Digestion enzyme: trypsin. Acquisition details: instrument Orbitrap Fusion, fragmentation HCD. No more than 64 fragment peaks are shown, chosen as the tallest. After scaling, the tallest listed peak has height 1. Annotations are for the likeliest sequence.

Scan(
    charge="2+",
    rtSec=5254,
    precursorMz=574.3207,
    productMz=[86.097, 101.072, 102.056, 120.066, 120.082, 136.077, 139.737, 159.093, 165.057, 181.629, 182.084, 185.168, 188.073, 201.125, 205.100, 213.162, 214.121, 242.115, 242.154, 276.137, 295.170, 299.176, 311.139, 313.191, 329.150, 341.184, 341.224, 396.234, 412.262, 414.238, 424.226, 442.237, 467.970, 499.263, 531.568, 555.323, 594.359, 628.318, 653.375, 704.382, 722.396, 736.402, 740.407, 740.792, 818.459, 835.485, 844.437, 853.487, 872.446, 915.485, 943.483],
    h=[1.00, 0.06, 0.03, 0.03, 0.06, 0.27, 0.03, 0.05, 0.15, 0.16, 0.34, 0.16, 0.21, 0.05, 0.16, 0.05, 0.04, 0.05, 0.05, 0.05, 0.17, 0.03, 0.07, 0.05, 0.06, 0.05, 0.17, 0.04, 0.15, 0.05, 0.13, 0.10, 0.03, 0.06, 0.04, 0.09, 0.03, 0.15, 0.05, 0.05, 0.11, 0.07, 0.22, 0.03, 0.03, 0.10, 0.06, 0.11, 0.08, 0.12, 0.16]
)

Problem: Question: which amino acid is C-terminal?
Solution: That is tyrosine (Y).

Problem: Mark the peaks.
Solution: Imm-L/I 86.10; Imm-Q 101.07; Imm-Y 136.08; y1 182.08; a2 185.17; SI internal 201.13; b2 213.16; PGS internal 242.12; LQ internal 242.15; y2 295.17; LQA internal 313.19; PGSS internal 329.15; b3 341.22; b4 412.26; PGSSI internal 442.24; PGSSII internal 555.32; b7 653.38; b8-H2O 722.40; y7 736.40; b8 740.41; b9-H2O 835.49; b9 853.49

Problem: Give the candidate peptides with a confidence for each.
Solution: VLQAPGSSIIY (99%)

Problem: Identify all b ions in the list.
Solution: b2, b3, b4, b7, b8 and b9.

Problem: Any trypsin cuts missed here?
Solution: There are none.